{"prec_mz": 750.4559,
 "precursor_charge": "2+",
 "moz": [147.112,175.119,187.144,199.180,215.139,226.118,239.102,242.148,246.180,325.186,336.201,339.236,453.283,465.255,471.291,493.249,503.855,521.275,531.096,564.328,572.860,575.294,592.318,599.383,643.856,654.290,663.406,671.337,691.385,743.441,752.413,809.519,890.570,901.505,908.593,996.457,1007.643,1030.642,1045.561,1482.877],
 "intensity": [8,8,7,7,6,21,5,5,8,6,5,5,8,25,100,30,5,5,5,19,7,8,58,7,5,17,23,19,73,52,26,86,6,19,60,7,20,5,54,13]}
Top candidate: LANGHVVPIKPQVK (confident)
Modified residues: none
Error: -0.8 ppm
Explained intensity: 60%
Backbone bonds with an ion: 8 of 13
Organism: Homo sapiens
Observed mass: 1498.897 Da
Cleavage: one end was not made by the enzyme
Order not fixed by the main ion series: L1-G4, P8-I9, P11-Q12
Fragment matches: 147.112 [y1], 226.118 [internal-PQ], 246.180 [y2], 325.186 [internal-PQV], 336.201 [internal-HVV], 339.236 [internal-PIK], 453.283 [y4-18], 465.255 [a5], 471.291 [y4], 493.249 [b5], 572.860 [y10(2+)], 575.294 [b6-17], 592.318 [b6], 599.383 [y5], 691.385 [b7], 809.519 [y7], 908.593 [y8]

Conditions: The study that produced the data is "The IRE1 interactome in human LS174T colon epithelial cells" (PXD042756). This one is from Homo sapiens. The enzyme used for digestion was trypsin. Spectrometer: Q Exactive. Fragment peaks have been charge-reduced to 1+ wherever their charge could be determined.